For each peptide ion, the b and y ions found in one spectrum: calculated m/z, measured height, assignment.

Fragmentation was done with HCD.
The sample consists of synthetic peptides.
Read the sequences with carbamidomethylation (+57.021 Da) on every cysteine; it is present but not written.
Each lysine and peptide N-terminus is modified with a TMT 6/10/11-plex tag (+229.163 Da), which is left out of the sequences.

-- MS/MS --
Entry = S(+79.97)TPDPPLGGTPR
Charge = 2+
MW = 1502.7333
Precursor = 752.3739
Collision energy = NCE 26
# Mass;int;assignment
175.119;0.01;y1
272.172;0.04;y2
397.169;0.08;b1
487.262;0.01;y5
498.216;0.03;b2
697.399;0.01;y7
710.296;0.44;b4
794.452;1.00;y8
1006.532;0.04;y10
1107.579;0.02;y11

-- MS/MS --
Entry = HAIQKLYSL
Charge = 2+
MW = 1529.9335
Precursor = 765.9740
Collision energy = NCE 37
# Mass;int;assignment
110.071;0.04;imm(H)
219.134;0.03;y2
367.229;1.00;b1
438.266;0.81;b2
518.837;0.96;b5++
551.350;0.51;b3
575.379;0.88;b6++
656.911;0.71;b7++
679.409;0.41;b4
700.427;0.35;b8++
852.539;0.32;y5
980.598;0.41;y6
1093.682;0.28;y7
1164.719;0.51;y8

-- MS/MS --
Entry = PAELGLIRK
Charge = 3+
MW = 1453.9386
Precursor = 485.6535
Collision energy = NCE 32
# Mass;int;assignment
323.234;0.04;y3++
376.276;0.39;y1
398.260;0.07;b2
408.287;0.07;y5++
464.829;1.00;y6++
527.303;0.71;b3
529.350;0.04;y7++
540.342;0.14;b8++
564.869;0.14;y8++
640.387;0.21;b4
697.408;0.50;b5
810.492;0.29;b6
923.576;0.04;b7

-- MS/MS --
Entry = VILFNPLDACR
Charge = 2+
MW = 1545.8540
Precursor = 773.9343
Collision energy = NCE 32
# Mass;int;assignment
175.119;0.19;y1
329.239;0.76;b1
335.150;0.04;y2
406.187;1.00;y3
442.323;0.50;b2
521.214;0.06;y4
555.407;0.43;b3
634.298;0.01;y5
702.475;0.31;b4
731.350;0.28;y6
816.518;0.57;b5
845.393;0.24;y7
913.571;0.02;b6
992.462;0.35;y8
1026.655;0.06;b7
1105.546;0.41;y9
1141.682;0.42;b8
1212.719;0.07;b9
1218.630;0.59;y10
1372.750;0.05;b10